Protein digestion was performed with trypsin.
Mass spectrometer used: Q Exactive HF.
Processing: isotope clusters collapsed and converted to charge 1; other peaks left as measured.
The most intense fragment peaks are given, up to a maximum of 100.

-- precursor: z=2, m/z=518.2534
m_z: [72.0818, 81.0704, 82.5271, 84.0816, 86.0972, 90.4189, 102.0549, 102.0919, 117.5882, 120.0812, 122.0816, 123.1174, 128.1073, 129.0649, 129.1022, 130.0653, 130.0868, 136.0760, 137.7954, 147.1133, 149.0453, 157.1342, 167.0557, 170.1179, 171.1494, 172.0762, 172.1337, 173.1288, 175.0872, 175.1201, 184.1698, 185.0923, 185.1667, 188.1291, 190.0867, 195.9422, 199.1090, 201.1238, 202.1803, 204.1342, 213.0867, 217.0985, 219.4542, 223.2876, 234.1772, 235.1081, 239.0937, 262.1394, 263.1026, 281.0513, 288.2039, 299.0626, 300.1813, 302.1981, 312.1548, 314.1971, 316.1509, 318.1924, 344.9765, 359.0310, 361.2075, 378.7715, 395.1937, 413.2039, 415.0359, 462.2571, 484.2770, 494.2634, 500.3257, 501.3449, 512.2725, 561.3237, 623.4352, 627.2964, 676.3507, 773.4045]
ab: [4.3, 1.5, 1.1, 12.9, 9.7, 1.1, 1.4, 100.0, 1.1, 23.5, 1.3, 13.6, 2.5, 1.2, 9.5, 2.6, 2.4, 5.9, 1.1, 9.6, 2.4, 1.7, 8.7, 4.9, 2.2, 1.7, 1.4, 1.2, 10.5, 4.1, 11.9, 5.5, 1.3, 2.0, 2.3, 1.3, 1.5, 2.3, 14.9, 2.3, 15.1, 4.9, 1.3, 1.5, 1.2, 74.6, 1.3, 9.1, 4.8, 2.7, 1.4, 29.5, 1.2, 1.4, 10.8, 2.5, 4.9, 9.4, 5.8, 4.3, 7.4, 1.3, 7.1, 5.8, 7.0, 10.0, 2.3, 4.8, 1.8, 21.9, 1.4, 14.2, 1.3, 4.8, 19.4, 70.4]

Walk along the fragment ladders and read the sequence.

The precursor m/z of 518.2534 at charge 2+ translates to a neutral mass of 1034.492 Da.

y ions, from the C-terminus, starting at water plus a proton (19.018):
y1 147.1133: +128.0955 = K
y2 262.1394: +115.0261 = D
y3 361.2075: +99.0681 = V
y4 462.2571: +101.0496 = T
y5 561.3237: +99.0666 = V
y6 676.3507: +115.0270 = D
y7 773.4045: +97.0538 = P
Last y -> MH+ (whole peptide): 262.10 = a gap consistent with D + F, or M + M

So far the sequence reads [262.10 Da]PDVTVDK, with masses in place of the unread parts.

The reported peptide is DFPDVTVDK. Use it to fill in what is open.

DF accounts for the 262.10 gap (calc. 262.095).
Its calculated mass is 1034.492 Da, and the precursor gives 1034.492.

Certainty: confident
Interpreted peaks: 147.1133: y(1), 262.1394: y(2), 361.2075: y(3), 462.2571: y(4), 561.3237: y(5), 676.3507: y(6), 773.4045: y(7), 263.1026: b(2), 129.1022: y(1)-H2O, 130.0868: y(1)-NH3, 235.1081: a(2), 312.1548: int(PDV), 316.1509: int(DVT), 413.2039: int(PDVT), 512.2725: int(PDVTV), 627.2964: int(PDVTVD), 72.0818: imm. V, 84.0816: imm. K-NH3, 120.0812: imm. F